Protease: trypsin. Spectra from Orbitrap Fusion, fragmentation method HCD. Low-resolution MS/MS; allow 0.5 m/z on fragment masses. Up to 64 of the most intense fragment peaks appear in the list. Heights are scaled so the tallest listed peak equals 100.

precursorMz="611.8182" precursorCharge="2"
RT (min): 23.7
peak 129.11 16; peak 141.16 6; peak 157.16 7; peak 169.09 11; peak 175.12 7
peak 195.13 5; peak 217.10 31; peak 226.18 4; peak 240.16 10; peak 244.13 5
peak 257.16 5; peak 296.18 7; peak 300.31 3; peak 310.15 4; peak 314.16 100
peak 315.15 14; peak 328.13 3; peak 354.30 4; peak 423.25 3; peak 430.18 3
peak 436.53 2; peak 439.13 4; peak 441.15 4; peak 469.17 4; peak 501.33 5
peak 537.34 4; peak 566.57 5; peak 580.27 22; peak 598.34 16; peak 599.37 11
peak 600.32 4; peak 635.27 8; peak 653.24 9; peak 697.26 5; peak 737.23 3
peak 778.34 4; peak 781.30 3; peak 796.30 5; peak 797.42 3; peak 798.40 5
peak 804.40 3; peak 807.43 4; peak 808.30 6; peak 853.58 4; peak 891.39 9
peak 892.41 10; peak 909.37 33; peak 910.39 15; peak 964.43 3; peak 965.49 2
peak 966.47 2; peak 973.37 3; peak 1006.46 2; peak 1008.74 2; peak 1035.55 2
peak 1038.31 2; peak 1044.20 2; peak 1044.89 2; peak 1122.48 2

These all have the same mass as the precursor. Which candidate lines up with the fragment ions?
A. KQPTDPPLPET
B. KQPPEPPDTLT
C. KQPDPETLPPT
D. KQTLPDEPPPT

Best fit: C
Matched b and y ions: 5 for A, 4 for B, 10 for C and 6 for D.

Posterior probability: 98%
Explained peaks: y2 (217.10); y3 (314.16); b2 (257.16); b3 (354.30); b4 (469.17); b7 (796.30); b8 (909.37); b9 (1006.46); y3-H2O (296.18); b2-NH3 (240.16); b7-H2O (778.34); b8-H2O (891.39); b8-NH3 (892.41); a4 (441.15); b7 13C (797.42); b8 13C (910.39)